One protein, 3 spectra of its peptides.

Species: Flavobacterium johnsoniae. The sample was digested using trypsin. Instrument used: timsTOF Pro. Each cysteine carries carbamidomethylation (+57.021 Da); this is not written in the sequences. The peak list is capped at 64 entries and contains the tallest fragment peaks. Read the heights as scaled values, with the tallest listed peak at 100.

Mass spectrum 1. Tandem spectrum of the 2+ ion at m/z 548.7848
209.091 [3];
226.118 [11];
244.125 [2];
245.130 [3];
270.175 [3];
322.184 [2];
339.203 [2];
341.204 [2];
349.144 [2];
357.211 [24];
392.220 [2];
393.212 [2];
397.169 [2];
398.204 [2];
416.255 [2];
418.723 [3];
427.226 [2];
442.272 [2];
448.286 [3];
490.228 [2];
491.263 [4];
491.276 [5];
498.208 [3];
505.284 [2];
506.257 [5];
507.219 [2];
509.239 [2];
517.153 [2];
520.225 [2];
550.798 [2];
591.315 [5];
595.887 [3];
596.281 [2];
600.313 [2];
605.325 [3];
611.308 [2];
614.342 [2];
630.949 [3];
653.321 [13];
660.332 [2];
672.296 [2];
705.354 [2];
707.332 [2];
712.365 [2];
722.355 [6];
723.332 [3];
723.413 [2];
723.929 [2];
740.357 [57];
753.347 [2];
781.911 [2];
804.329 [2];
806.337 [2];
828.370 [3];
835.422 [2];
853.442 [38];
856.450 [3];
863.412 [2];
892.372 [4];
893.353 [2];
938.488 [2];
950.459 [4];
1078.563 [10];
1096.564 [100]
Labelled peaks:
y4 392.220
y5 506.257
y6 653.321
y7 740.357
y8 853.442
y8²⁺ 427.226
y9²⁺ 491.276
b2 244.125
b3 357.211
b5 591.315
b6 705.354
b9 950.459
y7-H2O 722.355
y7-NH3 723.332
y8-H2O 835.422
b2-H2O 226.118
b3-H2O 339.203
prec 1096.564
Shortlist:
1. DKISFNSTGK (0.99)

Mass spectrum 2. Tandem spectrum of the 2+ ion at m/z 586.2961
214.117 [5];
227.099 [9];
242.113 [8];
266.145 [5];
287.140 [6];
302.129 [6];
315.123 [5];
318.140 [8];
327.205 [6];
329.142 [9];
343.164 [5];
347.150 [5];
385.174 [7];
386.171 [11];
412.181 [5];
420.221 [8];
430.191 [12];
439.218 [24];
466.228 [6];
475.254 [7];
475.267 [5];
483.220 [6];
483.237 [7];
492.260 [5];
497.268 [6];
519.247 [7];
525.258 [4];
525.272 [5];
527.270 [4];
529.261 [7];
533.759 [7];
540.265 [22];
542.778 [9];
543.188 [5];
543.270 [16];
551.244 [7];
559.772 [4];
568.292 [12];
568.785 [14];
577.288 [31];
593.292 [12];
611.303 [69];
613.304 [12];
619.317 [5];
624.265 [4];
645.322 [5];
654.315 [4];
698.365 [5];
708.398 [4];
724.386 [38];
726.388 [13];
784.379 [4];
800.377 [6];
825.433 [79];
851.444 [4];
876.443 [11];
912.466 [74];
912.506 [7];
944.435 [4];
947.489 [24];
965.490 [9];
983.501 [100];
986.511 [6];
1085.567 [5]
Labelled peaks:
y3 439.218
y4 540.265
y5 611.303
y6 724.386
y7 825.433
y8 912.466
y9 983.501
y9²⁺ 492.260
y10²⁺ 542.778
y5-H2O 593.292
y9-H2O 965.490
b3-H2O 242.113
b4-H2O 329.142
b5-H2O 430.191
prec-H2O²⁺ 577.288
Shortlist:
1. STASTIATYQ[+0.9840]K (0.98)

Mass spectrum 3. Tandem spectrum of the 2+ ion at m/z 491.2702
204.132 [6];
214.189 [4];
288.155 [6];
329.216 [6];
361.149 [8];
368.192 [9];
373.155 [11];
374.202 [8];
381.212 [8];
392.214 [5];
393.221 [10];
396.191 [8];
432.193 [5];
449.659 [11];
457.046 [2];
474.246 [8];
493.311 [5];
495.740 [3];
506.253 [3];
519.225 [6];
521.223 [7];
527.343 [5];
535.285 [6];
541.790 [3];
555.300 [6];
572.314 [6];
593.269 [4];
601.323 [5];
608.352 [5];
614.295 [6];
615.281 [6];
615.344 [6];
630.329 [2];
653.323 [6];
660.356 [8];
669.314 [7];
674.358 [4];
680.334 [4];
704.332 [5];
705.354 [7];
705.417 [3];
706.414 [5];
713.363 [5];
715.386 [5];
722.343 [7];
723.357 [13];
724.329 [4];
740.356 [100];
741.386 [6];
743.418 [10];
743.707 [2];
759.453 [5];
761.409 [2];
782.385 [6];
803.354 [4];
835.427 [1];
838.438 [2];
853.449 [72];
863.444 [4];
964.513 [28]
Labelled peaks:
y2 204.132
y4 392.214
y5 506.253
y6 653.323
y7 740.356
y8 853.449
b3 329.216
b8 835.427
y3-NH3 288.155
y4-H2O 374.202
y7-H2O 722.343
b5-H2O 572.314
a2 214.189
Shortlist:
1. KISFNSTGK (0.99)

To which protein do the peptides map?
TonB-dependent Receptor Plug Domain (SAMN05444388_10978, A0A1M5S0F2).

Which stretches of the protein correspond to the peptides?
STASTIATYQK (325-335), DKISFNSTGK (566-575), KISFNSTGK (567-575).

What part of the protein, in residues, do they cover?
2% (21 of 942 residues).